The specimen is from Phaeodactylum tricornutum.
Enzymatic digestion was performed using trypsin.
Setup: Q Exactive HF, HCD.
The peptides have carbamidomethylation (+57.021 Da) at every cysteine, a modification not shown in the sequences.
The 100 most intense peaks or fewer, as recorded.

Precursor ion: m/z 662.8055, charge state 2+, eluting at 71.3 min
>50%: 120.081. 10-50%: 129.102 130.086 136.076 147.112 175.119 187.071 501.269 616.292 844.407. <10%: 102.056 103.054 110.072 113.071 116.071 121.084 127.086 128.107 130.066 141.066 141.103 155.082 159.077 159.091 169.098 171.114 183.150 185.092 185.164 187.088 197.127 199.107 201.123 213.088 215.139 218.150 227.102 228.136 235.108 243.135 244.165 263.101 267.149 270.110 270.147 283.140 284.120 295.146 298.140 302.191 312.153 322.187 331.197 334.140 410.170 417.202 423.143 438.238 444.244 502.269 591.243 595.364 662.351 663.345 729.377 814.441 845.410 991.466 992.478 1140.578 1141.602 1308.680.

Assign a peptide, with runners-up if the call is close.
ADFFDLDGPEAK
Match confidence: 99%

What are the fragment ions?
  120.081 imm F
  501.269 y5
  129.102 y1-18
  844.407 y8
  147.112 y1
  616.292 y6
  187.071 b2
  130.086 y1-17
  235.108 DF-28 internal
  218.150 y2
  729.377 y7
  267.149 FF-28 internal
  502.269 y5 M+1
  121.084 imm F M+1
  263.101 DF internal
  201.123 y2-17
  159.077 a2
  334.140 b3
  127.086 GP-28 internal
  444.244 y4
  155.082 GP internal
  227.102 PE internal
  845.410 y8 M+1
  991.466 y9
  298.140 PEA internal
  102.056 imm E
  410.170 DFF internal
  295.146 FF internal
  270.110 DGP internal
  199.107 PE-28 internal

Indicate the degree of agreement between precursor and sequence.
The theoretical value, m/z 662.8064, yields a relative error of -1.4 ppm.

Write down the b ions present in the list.
b2 and b3.

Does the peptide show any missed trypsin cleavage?
No missed cleavages.